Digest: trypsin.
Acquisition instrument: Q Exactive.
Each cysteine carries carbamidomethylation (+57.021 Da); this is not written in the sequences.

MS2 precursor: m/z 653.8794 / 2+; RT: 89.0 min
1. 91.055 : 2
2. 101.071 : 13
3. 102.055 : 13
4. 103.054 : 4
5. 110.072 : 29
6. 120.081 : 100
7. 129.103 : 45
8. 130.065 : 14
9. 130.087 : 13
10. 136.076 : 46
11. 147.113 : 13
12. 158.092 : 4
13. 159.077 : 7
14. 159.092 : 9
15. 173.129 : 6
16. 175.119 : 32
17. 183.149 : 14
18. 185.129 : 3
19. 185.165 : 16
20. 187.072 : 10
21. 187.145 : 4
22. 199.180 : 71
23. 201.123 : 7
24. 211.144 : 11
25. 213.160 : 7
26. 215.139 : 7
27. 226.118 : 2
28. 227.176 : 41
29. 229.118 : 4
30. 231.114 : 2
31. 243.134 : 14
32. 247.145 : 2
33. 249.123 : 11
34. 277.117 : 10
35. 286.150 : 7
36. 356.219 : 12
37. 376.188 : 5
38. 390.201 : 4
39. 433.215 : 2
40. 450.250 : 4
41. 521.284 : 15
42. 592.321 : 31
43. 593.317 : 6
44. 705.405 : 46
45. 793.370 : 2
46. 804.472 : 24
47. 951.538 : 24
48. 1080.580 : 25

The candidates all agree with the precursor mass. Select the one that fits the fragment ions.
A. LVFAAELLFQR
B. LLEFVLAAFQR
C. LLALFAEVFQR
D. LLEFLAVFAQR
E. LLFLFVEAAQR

It is B, LLEFVLAAFQR. Tally of matched b and y ions: 3 for A, 10 for B, 4 for C, 7 for D and 3 for E.

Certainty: high, 99%
What each peak is: 175.12 -> y1 | 450.25 -> y3 | 521.28 -> y4 | 592.32 -> y5 | 705.41 -> y6 | 804.47 -> y7 | 951.54 -> y8 | 1080.58 -> y9 | 227.18 -> b2 | 356.22 -> b3 | 158.09 -> y1-17 | 286.15 -> y2-17 | 433.22 -> y3-17 | 199.18 -> a2 | 185.13 -> int LA | 185.17 -> int VL-28 | 213.16 -> int VL | 215.14 -> int LE-28 | 243.13 -> int LE | 247.15 -> int FV | 249.12 -> int EF-28 | 277.12 -> int EF | 376.19 -> int EFV | 390.20 -> int LEF | 101.07 -> Q immonium | 102.06 -> E immonium | 120.08 -> F immonium